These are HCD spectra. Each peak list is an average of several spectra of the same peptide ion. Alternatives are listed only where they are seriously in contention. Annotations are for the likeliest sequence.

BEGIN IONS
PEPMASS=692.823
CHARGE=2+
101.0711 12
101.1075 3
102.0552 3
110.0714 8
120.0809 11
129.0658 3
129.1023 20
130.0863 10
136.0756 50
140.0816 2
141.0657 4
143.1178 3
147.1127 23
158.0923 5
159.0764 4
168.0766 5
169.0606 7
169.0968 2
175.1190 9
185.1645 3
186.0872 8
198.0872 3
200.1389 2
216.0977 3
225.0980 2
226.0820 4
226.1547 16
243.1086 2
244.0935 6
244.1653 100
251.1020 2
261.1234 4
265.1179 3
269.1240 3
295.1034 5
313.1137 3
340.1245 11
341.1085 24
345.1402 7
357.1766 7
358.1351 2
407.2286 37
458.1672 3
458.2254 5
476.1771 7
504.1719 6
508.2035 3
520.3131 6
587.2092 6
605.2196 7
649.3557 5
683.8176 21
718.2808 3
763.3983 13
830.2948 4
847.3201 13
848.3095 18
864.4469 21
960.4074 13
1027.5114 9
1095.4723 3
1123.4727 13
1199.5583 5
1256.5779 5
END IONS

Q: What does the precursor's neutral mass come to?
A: Neutral mass = 2 × (m/z − 1.00728) = 1383.631 Da.

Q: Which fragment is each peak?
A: a1 at 101.07 | imm(K) at 101.11 | imm(E) at 102.06 | y1-H2O at 129.10 | y1-NH3 at 130.09 | imm(Y) at 136.08 | y1 at 147.11 | a2 at 158.09 | b2-H2O at 168.08 | b2-NH3 at 169.06 | b2 at 186.09 | TN-H2O internal at 198.09 | TN internal at 216.10 | b3-H2O at 225.10 | b3-NH3 at 226.08 | y2-H2O at 226.15 | b3 at 243.11 | NE internal at 244.09 | y2 at 244.17 | YP internal at 261.12 | YT internal at 265.12 | b4-H2O at 340.12 | b4-NH3 at 341.11 | TNE internal at 345.14 | NEI internal at 357.18 | b4 at 358.14 | y3 at 407.23 | TNEI internal at 458.23 | b5-NH3 at 504.17 | YTNE internal at 508.20 | y4 at 520.31 | b6-NH3 at 605.22 | y5 at 649.36 | parent-H2O²⁺ at 683.82 | b7-H2O at 718.28 | y6 at 763.40 | b8-H2O at 847.32 | b8-NH3 at 848.31 | y7 at 864.45 | b9-H2O at 960.41 | y8 at 1027.51 | b10-H2O at 1123.47 | y10 at 1199.56 | y11 at 1256.58

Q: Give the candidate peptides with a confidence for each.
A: QGGDYTNEIYPK
Posterior probability: 99%

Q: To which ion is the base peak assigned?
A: At m/z 244.1653 the ion is y2, which denotes the last 2 residues (PK), charge 1+.

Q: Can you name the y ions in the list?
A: y1, y2, y3, y4, y5, y6, y7, y8, y10 and y11.